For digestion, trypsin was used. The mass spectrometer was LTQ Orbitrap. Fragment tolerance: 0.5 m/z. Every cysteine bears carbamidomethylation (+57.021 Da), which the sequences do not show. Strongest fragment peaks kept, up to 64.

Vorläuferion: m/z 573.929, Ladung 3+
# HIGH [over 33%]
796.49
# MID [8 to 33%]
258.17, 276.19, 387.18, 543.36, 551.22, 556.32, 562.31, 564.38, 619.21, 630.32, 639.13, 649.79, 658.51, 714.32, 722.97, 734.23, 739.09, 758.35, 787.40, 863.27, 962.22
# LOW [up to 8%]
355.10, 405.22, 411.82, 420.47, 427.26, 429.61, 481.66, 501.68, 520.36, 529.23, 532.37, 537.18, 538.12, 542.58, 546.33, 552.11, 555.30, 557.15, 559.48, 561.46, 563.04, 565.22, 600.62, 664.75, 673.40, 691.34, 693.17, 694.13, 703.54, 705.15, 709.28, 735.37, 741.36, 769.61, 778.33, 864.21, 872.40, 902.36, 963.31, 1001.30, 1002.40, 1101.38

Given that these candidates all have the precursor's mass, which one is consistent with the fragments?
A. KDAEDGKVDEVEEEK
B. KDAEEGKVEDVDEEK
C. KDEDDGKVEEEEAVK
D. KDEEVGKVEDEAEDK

Candidate B.

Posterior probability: 99%
Annotated peaks: y2-H2O = 258.17 | y2 = 276.19 | y3-H2O = 387.18 | y3 = 405.22 | y8^2+ = 481.66 | y4 = 520.36 | b10^2+ = 551.22 | b5-NH3 = 556.32 | b5-NH3 isotope = 557.15 | y5 = 619.21 | b6 = 630.32 | y11^2+ = 639.13 | b12-NH3^2+ or b12-H2O^2+ = 649.79 | b12^2+ = 658.51 | b13-NH3^2+ or b13-H2O^2+ = 714.32 | b13^2+ = 722.97 | y6 = 734.23 | y6 isotope = 735.37 | y13^2+ = 739.09 | b7 = 758.35 | b14^2+ or y14-H2O^2+ = 787.40 | y14^2+ = 796.49 | y7 = 863.27 | y7 isotope = 864.21 | y8 = 962.22 | y8 isotope = 963.31 | b10 = 1101.38